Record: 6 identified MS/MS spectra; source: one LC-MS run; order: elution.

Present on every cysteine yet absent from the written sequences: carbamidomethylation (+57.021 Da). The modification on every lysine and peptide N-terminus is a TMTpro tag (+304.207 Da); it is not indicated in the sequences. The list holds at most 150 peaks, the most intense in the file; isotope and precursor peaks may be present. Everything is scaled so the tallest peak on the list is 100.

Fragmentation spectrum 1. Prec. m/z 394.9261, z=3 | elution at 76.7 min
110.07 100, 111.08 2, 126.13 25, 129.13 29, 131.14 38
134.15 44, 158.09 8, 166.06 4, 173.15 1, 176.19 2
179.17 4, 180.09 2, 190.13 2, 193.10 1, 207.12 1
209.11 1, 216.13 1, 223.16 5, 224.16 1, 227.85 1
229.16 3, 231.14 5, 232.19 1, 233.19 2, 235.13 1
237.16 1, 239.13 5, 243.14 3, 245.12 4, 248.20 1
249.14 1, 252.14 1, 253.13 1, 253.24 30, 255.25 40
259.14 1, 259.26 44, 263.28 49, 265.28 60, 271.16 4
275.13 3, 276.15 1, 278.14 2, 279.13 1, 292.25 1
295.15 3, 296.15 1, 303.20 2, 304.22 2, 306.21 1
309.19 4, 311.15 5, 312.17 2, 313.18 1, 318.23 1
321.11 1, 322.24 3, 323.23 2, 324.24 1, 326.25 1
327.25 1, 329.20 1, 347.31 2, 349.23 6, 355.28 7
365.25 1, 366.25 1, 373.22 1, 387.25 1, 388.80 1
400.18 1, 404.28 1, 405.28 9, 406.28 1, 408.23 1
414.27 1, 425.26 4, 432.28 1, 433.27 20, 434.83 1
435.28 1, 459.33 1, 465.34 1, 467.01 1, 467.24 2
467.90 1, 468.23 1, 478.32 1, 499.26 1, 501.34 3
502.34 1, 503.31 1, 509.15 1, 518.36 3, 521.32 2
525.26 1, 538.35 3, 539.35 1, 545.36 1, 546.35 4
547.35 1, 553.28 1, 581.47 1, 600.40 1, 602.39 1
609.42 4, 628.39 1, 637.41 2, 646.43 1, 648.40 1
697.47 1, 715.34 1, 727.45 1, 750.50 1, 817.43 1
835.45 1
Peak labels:
| m/z | ion |
|---|---|
| 312.17 | y(2) +HR |
| 425.26 | y(3) +L |
| 538.35 | y(4) +L |
| 637.41 | y(5) +V |
| 750.50 | y(6) +L |
| 433.27 | b(1) +Q |
| 546.35 | b(2) +L |
| 158.09 | y(1)-NH3 |
| 295.15 | y(2)-NH3 |
| 408.23 | y(3)-NH3 |
| 521.32 | y(4)-NH3 |
| 405.28 | a(1) |
| 518.36 | a(2) |
| 110.07 | imm(H) |
| 126.13 | reporter ion |
| 129.13 | reporter ion |
| 131.14 | reporter ion |
| 134.15 | reporter ion |
| 111.08 | imm(H)+i |
| 313.18 | y(2)+i |
| 406.28 | a(1)+i |
| 539.35 | y(4)+i |
| 547.35 | b(2)+i |
Sequence: QLVLLHR
How sure: 99%
Could also be: -

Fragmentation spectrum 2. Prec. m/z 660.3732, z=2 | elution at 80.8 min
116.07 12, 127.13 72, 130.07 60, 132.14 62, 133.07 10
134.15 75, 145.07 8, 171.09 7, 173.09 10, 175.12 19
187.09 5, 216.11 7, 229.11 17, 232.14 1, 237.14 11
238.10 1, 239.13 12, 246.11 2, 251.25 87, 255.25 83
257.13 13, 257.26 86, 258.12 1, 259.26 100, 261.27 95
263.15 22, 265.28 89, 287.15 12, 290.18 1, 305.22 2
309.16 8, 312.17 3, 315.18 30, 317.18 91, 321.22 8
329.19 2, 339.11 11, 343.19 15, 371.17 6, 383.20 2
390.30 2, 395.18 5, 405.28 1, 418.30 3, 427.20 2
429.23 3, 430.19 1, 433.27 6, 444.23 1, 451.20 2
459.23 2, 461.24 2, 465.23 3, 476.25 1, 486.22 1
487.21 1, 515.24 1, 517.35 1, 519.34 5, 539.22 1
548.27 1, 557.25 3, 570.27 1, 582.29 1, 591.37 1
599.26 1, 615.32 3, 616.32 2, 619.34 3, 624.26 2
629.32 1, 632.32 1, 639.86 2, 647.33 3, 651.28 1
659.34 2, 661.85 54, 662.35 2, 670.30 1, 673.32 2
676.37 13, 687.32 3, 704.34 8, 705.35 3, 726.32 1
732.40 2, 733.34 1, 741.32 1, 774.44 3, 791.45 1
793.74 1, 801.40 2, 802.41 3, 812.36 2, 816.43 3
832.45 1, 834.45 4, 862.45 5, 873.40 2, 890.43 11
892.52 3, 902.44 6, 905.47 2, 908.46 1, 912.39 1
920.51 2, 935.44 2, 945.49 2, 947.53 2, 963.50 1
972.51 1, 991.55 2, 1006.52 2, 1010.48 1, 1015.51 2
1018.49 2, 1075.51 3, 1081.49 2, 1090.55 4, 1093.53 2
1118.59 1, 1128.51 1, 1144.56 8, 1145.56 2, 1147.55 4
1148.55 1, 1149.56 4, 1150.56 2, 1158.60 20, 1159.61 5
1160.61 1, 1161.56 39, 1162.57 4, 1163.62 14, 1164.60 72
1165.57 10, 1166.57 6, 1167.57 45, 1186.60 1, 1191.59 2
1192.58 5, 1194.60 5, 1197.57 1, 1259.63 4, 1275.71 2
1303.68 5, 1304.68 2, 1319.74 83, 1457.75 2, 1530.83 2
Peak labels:
| m/z | ion |
|---|---|
| 175.12 | y(1) +R |
| 232.14 | y(2) +G |
| 329.19 | y(3) +P |
| 615.32 | y(6) +SQA |
| 801.40 | y(7) +W |
| 902.44 | y(8) +T |
| 418.30 | b(1) +I |
| 519.34 | b(2) +T |
| 920.51 | b(5) +WSQ |
| 991.55 | b(6) +A |
| 312.17 | y(3)-NH3 |
| 383.20 | y(4)-NH3 |
| 774.44 | b(4)-H2O |
| 390.30 | a(1) |
| 892.52 | a(5) |
| 1319.74 | prec |
| 127.13 | reporter ion |
| 132.14 | reporter ion |
| 134.15 | reporter ion |
| 616.32 | y(6)+i |
Sequence: ITWSQAPGR
How sure: 90%
Could also be: -

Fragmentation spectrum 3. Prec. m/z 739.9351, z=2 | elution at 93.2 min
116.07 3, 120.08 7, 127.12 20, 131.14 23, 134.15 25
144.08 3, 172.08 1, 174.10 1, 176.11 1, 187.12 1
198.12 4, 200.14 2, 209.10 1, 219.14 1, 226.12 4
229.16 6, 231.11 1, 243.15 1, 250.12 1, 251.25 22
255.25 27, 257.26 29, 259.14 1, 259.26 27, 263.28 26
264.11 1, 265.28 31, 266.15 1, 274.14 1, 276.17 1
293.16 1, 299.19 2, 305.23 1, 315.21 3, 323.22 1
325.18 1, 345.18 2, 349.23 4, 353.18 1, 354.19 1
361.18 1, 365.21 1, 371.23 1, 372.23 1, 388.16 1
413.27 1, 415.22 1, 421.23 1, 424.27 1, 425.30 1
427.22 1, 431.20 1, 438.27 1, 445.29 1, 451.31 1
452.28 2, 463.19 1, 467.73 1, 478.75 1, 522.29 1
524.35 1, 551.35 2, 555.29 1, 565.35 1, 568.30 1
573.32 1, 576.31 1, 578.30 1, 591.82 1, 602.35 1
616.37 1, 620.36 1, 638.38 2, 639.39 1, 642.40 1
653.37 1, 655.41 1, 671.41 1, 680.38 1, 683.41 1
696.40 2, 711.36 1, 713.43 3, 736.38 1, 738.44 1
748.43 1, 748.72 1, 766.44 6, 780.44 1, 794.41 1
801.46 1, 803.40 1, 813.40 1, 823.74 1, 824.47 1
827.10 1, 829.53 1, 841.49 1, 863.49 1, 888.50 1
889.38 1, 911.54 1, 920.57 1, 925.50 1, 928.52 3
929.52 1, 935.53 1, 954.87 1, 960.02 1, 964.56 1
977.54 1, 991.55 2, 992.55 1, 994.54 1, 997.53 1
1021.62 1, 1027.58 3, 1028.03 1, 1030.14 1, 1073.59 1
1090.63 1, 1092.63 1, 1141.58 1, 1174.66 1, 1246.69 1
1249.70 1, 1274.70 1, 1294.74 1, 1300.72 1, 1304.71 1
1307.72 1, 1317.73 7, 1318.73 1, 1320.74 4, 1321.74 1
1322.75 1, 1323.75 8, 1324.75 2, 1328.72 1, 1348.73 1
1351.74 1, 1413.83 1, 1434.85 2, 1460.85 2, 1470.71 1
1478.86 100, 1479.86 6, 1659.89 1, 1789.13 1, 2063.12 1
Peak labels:
| m/z | ion |
|---|---|
| 616.37 | y(5) |
| 713.43 | y(6) +P |
| 841.49 | y(7) +Q |
| 928.52 | y(8) +S |
| 1027.58 | y(9) +V |
| 452.28 | b(1) +F |
| 551.35 | b(2) +V |
| 638.38 | b(3) +S |
| 766.44 | b(4) +Q |
| 863.49 | b(5) +P |
| 991.55 | b(6) +Q |
| 1090.63 | b(7) +V |
| 259.14 | y(2)-NH3 |
| 371.23 | y(3)-H2O |
| 372.23 | y(3)-NH3 |
| 696.40 | y(6)-NH3 |
| 824.47 | y(7)-NH3 |
| 620.36 | b(3)-H2O |
| 748.43 | b(4)-H2O |
| 1073.59 | b(7)-NH3 |
| 1478.86 | prec |
| 120.08 | imm(F) |
| 127.12 | reporter ion |
| 131.14 | reporter ion |
| 134.15 | reporter ion |
| 639.39 | b(3)+i |
| 929.52 | y(8)+i |
| 992.55 | b(6)+i |
| 1479.86 | prec+i |
Sequence: FVSQPQVLTR
How sure: 90%
Could also be: -

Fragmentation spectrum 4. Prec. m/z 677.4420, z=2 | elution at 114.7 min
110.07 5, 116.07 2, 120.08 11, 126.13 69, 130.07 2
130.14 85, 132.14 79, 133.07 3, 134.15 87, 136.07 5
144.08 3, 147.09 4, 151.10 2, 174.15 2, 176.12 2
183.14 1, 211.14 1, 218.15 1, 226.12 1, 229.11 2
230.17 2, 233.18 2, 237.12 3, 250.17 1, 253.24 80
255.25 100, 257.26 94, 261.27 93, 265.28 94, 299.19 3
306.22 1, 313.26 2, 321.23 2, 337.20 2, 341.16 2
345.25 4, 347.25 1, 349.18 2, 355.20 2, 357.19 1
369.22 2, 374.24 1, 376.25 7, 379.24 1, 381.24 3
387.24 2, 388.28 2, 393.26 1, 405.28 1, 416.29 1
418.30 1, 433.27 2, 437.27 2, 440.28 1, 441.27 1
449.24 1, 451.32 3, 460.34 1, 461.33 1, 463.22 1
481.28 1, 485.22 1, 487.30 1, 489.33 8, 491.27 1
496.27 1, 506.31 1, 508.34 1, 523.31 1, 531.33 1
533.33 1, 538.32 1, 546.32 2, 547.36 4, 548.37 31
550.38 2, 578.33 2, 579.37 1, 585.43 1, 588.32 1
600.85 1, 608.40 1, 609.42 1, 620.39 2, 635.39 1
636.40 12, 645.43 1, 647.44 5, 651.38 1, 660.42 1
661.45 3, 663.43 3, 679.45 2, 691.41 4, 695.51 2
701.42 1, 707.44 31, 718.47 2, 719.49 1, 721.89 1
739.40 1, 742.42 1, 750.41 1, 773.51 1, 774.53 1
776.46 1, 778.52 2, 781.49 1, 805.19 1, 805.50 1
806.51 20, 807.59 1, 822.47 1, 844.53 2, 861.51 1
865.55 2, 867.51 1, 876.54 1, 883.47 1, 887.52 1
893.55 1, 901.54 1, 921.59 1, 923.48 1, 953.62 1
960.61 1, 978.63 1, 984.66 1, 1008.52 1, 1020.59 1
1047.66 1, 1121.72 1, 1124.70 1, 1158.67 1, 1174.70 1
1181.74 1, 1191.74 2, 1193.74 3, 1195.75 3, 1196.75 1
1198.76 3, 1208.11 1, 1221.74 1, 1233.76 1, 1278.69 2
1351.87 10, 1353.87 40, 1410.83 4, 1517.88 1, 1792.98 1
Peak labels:
| m/z | ion |
|---|---|
| 451.32 | y(1) +K |
| 548.37 | y(2) +P |
| 647.44 | y(3) +V |
| 718.47 | y(4) +A |
| 865.55 | y(5) +F |
| 978.63 | y(6) +L |
| 376.25 | b(1) +A |
| 489.33 | b(2) +L |
| 636.40 | b(3) +F |
| 707.44 | b(4) +A |
| 806.51 | b(5) +V |
| 608.40 | a(3) |
| 679.45 | a(4) |
| 778.52 | a(5) |
| 1353.87 | prec |
| 120.08 | imm(F) |
| 126.13 | reporter ion |
| 130.14 | reporter ion |
| 132.14 | reporter ion |
| 134.15 | reporter ion |
Sequence: ALFAVPK
How sure: 99%
Could also be: -

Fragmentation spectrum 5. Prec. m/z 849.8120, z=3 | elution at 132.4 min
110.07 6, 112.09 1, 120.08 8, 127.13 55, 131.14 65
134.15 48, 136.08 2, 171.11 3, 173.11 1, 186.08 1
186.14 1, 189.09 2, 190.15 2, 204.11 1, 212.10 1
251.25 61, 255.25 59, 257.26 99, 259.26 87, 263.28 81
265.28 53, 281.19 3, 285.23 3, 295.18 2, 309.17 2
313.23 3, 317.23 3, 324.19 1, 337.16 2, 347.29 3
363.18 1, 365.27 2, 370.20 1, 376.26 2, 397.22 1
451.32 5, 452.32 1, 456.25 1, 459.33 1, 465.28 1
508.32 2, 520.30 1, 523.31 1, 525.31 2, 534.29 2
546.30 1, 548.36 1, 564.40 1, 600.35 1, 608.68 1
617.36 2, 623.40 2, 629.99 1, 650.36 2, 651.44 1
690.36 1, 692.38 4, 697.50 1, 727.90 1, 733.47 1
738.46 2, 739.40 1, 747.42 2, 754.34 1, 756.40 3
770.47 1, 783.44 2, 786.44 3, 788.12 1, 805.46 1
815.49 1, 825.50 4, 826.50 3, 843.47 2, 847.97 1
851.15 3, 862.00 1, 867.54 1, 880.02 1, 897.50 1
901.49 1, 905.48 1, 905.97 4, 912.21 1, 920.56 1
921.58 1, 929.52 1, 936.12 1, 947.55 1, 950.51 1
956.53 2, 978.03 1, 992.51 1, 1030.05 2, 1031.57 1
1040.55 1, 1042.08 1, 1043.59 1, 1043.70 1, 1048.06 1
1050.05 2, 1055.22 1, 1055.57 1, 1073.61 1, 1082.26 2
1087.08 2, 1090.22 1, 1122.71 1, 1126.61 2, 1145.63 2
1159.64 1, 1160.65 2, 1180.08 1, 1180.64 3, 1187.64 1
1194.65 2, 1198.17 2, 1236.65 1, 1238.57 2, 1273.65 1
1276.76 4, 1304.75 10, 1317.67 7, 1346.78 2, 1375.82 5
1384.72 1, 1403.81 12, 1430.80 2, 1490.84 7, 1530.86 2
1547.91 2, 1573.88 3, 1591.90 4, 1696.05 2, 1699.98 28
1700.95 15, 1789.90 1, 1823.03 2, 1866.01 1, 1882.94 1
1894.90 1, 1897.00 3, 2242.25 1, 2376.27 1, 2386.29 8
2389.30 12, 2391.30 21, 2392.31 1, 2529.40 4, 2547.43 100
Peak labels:
| m/z | ion |
|---|---|
| 451.32 | y(1) +K |
| 564.40 | y(2) +L |
| 651.44 | y(3) +S |
| 738.46 | y(4) +S |
| 905.97 | y(13)^2 |
| 1403.81 | b(6) |
| 1490.84 | b(7) +S |
| 905.48 | b(10)^2 +MGM |
| 1897.00 | b(11) +S |
| 992.51 | b(12)^2 +S |
| 1040.55 | y(7)-NH3 |
| 1126.61 | y(8)-H2O |
| 112.09 | imm(R-NH3) |
| 136.08 | imm(Y) |
| 127.13 | reporter ion |
| 131.14 | reporter ion |
| 134.15 | reporter ion |
| 452.32 | y(1)+i |
Sequence: KRSYYPSMGMSSLK
How sure: 90%
Could also be: -

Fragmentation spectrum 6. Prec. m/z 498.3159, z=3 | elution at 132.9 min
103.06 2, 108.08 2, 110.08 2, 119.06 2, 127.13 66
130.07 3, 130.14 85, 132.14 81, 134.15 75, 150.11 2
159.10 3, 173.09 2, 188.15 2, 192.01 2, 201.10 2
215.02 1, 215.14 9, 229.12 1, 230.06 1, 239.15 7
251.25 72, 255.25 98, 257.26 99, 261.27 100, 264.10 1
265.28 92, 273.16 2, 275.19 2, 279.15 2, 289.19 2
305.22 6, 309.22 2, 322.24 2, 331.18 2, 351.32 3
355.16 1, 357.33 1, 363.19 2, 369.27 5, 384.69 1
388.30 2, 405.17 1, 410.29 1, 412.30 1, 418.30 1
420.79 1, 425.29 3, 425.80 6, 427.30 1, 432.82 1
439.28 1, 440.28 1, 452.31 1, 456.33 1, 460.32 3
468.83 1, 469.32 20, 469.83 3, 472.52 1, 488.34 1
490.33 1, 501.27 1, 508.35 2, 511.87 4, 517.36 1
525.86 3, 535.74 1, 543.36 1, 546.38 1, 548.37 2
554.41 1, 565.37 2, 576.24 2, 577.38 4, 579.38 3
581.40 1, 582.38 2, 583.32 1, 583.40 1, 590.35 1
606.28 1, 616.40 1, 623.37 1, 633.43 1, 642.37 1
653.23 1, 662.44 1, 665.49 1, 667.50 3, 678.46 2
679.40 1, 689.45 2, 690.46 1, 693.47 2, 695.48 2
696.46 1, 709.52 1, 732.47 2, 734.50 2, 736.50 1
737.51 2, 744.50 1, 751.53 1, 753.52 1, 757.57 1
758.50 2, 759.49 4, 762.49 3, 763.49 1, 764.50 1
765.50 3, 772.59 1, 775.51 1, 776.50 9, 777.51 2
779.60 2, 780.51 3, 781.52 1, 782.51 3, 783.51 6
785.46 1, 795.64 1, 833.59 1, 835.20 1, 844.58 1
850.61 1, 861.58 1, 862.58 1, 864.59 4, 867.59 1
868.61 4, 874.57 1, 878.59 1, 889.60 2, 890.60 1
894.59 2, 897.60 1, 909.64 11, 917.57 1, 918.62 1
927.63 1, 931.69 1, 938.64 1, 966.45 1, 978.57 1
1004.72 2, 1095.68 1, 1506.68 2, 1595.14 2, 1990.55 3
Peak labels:
| m/z | ion |
|---|---|
| 215.14 | y(2) +PV |
| 737.51 | b(1) +K |
| 369.27 | b(1)^2 |
| 850.61 | b(2) +L |
| 425.80 | b(2)^2 |
| 469.32 | b(3)^2 +S |
| 525.86 | b(4)^2 +L |
| 460.32 | b(3)-H2O^2 |
| 565.37 | b(5)-H2O^2 |
| 709.52 | a(1) |
| 909.64 | a(3) |
| 127.13 | reporter ion |
| 130.14 | reporter ion |
| 132.14 | reporter ion |
| 134.15 | reporter ion |
Sequence: KLSLPMPV
How sure: 85%
Could also be: other (15%)

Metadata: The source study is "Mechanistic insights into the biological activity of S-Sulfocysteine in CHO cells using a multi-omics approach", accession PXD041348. The sample derives from Cricetulus griseus. Recorded for this sample: run type: fraction series; strain: CHO-K1 GS; material: cells; extract: tryptic peptides, high pH reversed-phase fraction; fraction: fraction 4. Enzyme used for proteolysis: trypsin. Spectra from timsTOF Pro.